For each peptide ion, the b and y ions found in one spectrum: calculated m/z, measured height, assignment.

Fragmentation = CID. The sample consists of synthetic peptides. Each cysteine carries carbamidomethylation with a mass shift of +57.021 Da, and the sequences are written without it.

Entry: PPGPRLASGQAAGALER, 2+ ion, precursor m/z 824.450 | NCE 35
1473.7809	540 [b16]
1453.7870	49 [y15]
1396.7655	19 [y14]
1344.7383	78 [b15]
1299.7128	17 [y13]
1231.6542	116 [b14]
1160.6171	67 [b13]
1143.6117	315 [y12]
1103.5956	114 [b12]
1032.5585	113 [b11]
1030.5276	221 [y11]
961.5214	115 [b10]
959.4905	147 [y10]
872.4584	130 [y9]
833.4628	34 [b9]
776.4413	436 [b8]
775.9235	436 [y16^2+]
727.3972	999 [y15^2+]
698.8864	217 [y14^2+]
689.4093	91 [b7]
687.3784	67 [y7]
672.8727	133 [b15^2+]
650.3600	36 [y13^2+]
618.3722	35 [b6]
616.3413	226 [y6]
616.3307	226 [b14^2+]
580.8122	186 [b13^2+]
572.3094	61 [y12^2+]
552.3015	87 [b12^2+]
545.3042	175 [y5]
516.7829	15 [b11^2+]
515.7675	13 [y11^2+]
505.2881	103 [b5]
488.2827	67 [y4]
481.2643	34 [b10^2+]
480.2489	6 [y10^2+]
417.2456	52 [y3]
417.2350	52 [b9^2+]
408.2221	12 [y8^2+]
349.1870	53 [b4]
304.1616	42 [y2]
252.1343	22 [b3]

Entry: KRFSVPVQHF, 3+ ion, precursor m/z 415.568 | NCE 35
942.5519	2 [b8]
814.4934	1 [b7]
813.4254	1 [y7]
726.3933	1 [y6]
715.4250	1 [b6]
627.3250	383 [y5]
618.3722	260 [b5]
558.8011	11 [y9^2+]
540.3091	163 [b9^2+]
530.2722	56 [y4]
519.3038	10 [b4]
471.7796	41 [b8^2+]
432.2718	25 [b3]
431.2037	35 [y3]
407.7503	36 [b7^2+]
407.2163	35 [y7^2+]
363.7003	5 [y6^2+]
358.2161	18 [b6^2+]
314.1661	999 [y5^2+]
309.6897	245 [b5^2+]
303.1452	27 [y2]
285.2033	10 [b2]
260.1555	9 [b4^2+]
216.6395	5 [b3^2+]
216.1055	5 [y3^2+]
166.0863	57 [y1]
152.0762	1 [y2^2+]

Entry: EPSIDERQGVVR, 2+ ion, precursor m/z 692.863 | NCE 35
1255.6753	2 [y11]
1210.6062	33 [b11]
1158.6226	1 [y10]
1111.5378	3 [b10]
1071.5906	1 [y9]
1012.4694	2 [b9]
958.5065	5 [y8]
955.4479	3 [b8]
843.4796	75 [y7]
827.3893	12 [b7]
714.4370	33 [y6]
671.2883	23 [b6]
628.3413	999 [y11^2+]
605.8068	1 [b11^2+]
579.8149	89 [y10^2+]
558.3358	29 [y5]
542.2457	44 [b5]
536.2989	14 [y9^2+]
478.2276	13 [b8^2+]
430.2773	21 [y4]
427.2187	3 [b4]
422.2434	266 [y7^2+]
414.1983	3 [b7^2+]
373.2558	6 [y3]
357.7221	35 [y6^2+]
314.1347	1 [b3]
274.1874	8 [y2]
227.1026	2 [b2]